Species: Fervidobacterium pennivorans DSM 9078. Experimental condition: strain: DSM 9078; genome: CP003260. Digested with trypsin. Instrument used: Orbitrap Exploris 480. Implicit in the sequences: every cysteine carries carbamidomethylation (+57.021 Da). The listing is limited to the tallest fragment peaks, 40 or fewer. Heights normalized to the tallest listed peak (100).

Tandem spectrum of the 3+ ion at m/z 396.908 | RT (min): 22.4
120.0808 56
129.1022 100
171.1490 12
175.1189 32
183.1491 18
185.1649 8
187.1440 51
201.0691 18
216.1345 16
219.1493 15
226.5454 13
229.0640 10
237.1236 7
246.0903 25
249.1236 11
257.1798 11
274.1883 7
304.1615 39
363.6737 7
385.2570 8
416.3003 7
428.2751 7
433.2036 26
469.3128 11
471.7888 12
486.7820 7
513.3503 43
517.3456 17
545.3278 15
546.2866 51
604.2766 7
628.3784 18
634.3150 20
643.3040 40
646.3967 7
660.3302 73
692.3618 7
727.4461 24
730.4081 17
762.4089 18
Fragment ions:
129.10 y1-H2O+
120.08 F immonium
513.35 y4+
727.45 y6+
628.38 y5+
545.33 y9++
219.15 a2+
471.79 y8++
257.18 y4++
416.30 y3+
428.28 y7++
Potential peptides:
- VFSKVDPIRK: 99%
Elemental formula: C55H93N15O14
Matched intensity: 35%
Organism: Fervidobacterium pennivorans
Precursor neutral mass: 1187.702 Da
Residues the ladder does not order: I8-K10